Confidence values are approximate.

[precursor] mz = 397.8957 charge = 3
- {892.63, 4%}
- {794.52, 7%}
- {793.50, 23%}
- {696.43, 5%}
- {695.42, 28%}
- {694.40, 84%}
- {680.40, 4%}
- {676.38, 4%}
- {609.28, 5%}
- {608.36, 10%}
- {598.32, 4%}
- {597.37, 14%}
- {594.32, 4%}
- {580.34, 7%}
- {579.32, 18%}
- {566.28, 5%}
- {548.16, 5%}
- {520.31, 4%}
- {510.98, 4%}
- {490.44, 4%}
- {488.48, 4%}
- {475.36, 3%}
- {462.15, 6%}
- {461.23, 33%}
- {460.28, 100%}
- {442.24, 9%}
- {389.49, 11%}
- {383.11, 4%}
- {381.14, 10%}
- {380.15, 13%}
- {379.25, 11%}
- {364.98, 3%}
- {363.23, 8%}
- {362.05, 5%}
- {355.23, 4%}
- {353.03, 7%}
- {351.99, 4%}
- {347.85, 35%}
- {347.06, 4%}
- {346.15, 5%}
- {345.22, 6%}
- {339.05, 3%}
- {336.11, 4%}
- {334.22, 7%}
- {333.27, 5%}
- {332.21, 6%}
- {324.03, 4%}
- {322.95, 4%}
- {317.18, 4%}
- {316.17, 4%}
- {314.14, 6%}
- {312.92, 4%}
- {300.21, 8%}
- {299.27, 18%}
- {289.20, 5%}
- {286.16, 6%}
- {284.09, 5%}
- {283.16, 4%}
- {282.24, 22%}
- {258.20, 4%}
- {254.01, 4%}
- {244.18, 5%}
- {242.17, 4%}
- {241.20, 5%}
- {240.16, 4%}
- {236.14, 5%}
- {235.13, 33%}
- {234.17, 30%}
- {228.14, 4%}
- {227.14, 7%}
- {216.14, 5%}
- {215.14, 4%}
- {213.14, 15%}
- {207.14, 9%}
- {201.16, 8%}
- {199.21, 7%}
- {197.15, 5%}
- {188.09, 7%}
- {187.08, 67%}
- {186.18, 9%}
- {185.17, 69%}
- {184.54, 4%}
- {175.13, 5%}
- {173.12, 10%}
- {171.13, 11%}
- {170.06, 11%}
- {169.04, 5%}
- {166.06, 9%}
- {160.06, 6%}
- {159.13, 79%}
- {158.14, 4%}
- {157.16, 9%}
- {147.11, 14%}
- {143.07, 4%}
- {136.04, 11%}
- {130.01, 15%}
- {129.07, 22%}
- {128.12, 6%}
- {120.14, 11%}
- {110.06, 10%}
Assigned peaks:
110.06 H immonium
129.07 y1-H2O
147.11 y1
185.17 a2
213.14 b2
216.14 y2-H2O
234.17 y2
282.24 b3-H2O
299.27 y5^2
345.22 y3-H2O
347.85 y6^2
363.23 y3
442.24 y4-H2O
460.28 y4
461.23 y4 isotope
579.32 y5-H2O
597.37 y5
598.32 y5 isotope
694.40 y6
695.42 y6 isotope
793.50 y7
794.52 y7 isotope
Candidates, best first:
- VLSVVPHPESK (confidence 99%)
Formula: C54H90N14O16 | Cleavages seen: 8 of 10 | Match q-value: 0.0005 | Protein's organism: Ruminiclostridium cellulolyticum | Order taken from the database: V1-L2, S3-V4

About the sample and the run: Experimental condition: organism: Ruminiclostridium cellulolyticum + Desulfovibrio vulgaris + Methanospirillum hungatei + Methanosaeta concilii; strain: H10 + Hildenborough + JF-1 + GP6; material: cells (quad-culture cell pellet); medium: modified VM medium with 10 g/L cellulose. Proteolytic enzyme: trypsin. Instrument: LTQ Orbitrap Elite; fragmentation: HCD. Fragment m/z values are accurate only to about 0.5.